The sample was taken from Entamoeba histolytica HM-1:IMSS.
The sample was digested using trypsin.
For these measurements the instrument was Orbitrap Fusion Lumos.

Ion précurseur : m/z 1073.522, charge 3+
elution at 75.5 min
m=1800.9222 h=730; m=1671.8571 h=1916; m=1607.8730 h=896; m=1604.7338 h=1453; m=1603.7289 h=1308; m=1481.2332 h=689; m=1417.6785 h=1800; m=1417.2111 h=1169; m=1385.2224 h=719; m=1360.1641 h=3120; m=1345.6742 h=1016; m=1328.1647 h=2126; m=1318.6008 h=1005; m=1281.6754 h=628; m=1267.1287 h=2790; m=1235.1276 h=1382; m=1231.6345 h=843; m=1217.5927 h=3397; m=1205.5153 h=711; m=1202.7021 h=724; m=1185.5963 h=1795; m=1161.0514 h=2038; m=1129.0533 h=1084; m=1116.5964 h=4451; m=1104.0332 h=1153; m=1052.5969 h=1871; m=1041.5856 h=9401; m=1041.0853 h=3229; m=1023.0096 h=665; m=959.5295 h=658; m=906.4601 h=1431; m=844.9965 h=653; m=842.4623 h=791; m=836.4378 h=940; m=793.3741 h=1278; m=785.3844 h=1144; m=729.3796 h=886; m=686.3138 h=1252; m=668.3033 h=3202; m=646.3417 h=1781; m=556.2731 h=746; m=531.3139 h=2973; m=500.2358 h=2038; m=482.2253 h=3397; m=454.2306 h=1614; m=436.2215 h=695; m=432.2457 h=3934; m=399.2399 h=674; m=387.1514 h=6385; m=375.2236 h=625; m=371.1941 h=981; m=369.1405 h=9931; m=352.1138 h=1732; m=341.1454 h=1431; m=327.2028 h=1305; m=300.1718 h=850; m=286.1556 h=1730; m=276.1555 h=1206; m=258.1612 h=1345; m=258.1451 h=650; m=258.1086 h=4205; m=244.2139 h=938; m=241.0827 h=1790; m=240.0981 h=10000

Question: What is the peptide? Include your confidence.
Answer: EQEIWVINYQDEPTKNDPILM[+15.9949]DVGVEK
Match probability: 0.99
Not ruled out: n/a

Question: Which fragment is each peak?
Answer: {"b2-H2O": 240.0981, "b2-NH3": 241.0827, "b2": 258.1086, "y2-H2O": 258.1451, "internal-WV-CO": 258.1612, "y2": 276.1555, "internal-WV": 286.1556, "internal-IW": 300.1718, "internal-VIN": 327.2028, "b3-H2O": 369.1405, "internal-QEI": 371.1941, "y3": 375.2236, "b3": 387.1514, "internal-IWV": 399.2399, "y4": 432.2457, "b4-H2O": 482.2253, "b4": 500.2358, "y5": 531.3139, "internal-PTKND": 556.2731, "y6": 646.3417, "b5-H2O": 668.3033, "b5": 686.3138, "y7-CH4SO": 729.3796, "b6": 785.3844, "y7": 793.3741, "y15(2+)": 836.4378, "y8-CH4SO": 842.4623, "y8": 906.4601, "y10-CH4SO": 1052.5969, "y19(2+)": 1104.0332, "y10": 1116.5964, "y20-CH4SO(2+)": 1129.0533, "y20(2+)": 1161.0514, "y21-CH4SO(2+)": 1185.5963, "y21(2+)": 1217.5927, "y11": 1231.6345, "y22-CH4SO(2+)": 1235.1276, "y22(2+)": 1267.1287, "y12-CH4SO": 1281.6754, "y23-CH4SO(2+)": 1328.1647, "y12": 1345.6742, "y23(2+)": 1360.1641, "y25(2+)": 1481.2332, "y15-CH4SO": 1607.8730, "y15": 1671.8571}

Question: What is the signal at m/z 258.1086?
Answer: The peak at m/z 258.1086 is b2: the first 2 residues (EQ), charge 1+.